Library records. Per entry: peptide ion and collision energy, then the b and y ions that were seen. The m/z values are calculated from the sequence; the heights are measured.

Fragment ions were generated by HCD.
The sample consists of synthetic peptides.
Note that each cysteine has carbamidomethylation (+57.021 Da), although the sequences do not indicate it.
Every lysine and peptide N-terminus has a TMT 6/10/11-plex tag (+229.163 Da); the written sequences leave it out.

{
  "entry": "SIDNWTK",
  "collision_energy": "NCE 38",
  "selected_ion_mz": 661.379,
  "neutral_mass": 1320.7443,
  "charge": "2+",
  "mz_array": [317.202, 376.276, 430.286, 477.323, 545.313, 659.356, 663.403, 777.446, 845.435, 892.473, 946.483, 1005.557],
  "intensity_array": [699, 569, 240, 529, 999, 410, 210, 400, 150, 150, 70, 70],
  "assignment": ["b1", "y1", "b2", "y2", "b3", "b4", "y3", "y4", "b5", "y5", "b6", "y6"]
}

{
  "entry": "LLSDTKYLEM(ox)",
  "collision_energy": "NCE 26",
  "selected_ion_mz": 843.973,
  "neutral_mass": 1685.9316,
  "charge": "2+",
  "mz_array": [166.053, 295.096, 343.254, 408.180, 456.338, 543.370, 558.855, 571.243, 640.387, 658.397, 696.929, 759.445, 761.450, 928.501, 1029.549, 1116.703, 1144.576, 1231.608, 1279.766, 1344.692, 1392.850],
  "intensity_array": [20, 30, 200, 10, 170, 60, 90, 20, 200, 400, 450, 40, 999, 20, 210, 30, 20, 100, 30, 100, 30],
  "assignment": ["y1", "y2", "b1", "y3", "b2", "b3", "b6^2", "y4", "b7^2", "b4", "b8^2", "b5", "b9^2", "y5", "y6", "b6", "y7", "y8", "b7", "y9", "b8"]
}

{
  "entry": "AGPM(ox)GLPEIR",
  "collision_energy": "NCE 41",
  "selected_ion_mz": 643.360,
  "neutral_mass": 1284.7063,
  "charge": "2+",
  "mz_array": [175.119, 288.203, 301.207, 358.229, 417.246, 455.282, 514.298, 602.317, 627.382, 659.338, 684.404, 772.422, 998.518],
  "intensity_array": [709, 999, 360, 310, 10, 30, 240, 30, 50, 120, 220, 60, 20],
  "assignment": ["y1", "y2", "b1", "b2", "y3", "b3", "y4", "b4", "y5", "b5", "y6", "b6", "b8"]
}

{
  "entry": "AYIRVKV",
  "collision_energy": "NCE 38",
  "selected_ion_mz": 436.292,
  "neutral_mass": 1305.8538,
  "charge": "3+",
  "mz_array": [118.086, 301.207, 365.760, 367.232, 416.766, 422.303, 464.271, 475.344, 503.834, 574.413, 595.395, 832.524],
  "intensity_array": [50, 370, 30, 290, 40, 60, 999, 689, 170, 380, 60, 40],
  "assignment": ["y1", "b1", "y4^2", "b4^2", "b5^2", "y5^2", "b2", "y2", "y6^2", "y3", "b6^2", "b5"]
}